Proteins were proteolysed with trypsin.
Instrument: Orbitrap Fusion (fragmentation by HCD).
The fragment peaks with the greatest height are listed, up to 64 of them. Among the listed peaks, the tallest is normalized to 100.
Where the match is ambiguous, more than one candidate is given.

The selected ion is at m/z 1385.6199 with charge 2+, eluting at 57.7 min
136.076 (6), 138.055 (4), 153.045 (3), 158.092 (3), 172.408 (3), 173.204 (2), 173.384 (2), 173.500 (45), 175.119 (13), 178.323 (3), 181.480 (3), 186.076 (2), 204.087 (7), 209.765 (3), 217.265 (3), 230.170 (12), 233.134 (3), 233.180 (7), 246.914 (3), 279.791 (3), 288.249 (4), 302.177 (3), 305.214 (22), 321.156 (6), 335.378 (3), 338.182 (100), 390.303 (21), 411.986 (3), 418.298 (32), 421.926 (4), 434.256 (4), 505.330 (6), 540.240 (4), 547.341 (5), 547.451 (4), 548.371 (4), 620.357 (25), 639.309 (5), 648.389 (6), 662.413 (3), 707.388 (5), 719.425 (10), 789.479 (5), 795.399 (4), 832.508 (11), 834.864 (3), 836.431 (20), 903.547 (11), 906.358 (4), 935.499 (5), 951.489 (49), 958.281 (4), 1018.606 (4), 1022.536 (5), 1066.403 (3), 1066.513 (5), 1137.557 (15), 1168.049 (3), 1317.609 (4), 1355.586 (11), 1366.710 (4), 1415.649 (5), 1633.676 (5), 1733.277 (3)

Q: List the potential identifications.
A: (tmtpro)-ISDSEVSDYDC(cam)EDGVGVVSDYR 0.99

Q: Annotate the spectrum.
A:
mz,ion
338.182,y2+
951.489,y9+
418.298,b1+
620.357,b3+
305.214,intact tag
390.303,a1+
836.431,b5+
1137.557,b8+
175.119,y1+
1355.586,y12+
136.076,Imm-Y
321.156,y2-NH3+
505.330,b2+
935.499,b6+
639.309,y5+
1066.513,y10+
1633.676,y14+
707.388,b4+
1415.649,b10+
1022.536,b7+
540.240,y4+
795.399,y7+
158.092,y1-NH3+

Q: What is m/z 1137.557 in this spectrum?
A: The peak at m/z 1137.557 comes from b8+, that is, the first 8 residues (ISDSEVSD), charge 1+.

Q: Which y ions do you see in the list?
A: y1, y2, y4, y5, y7, y9, y10, y12 and y14.

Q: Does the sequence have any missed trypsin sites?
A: No missed sites.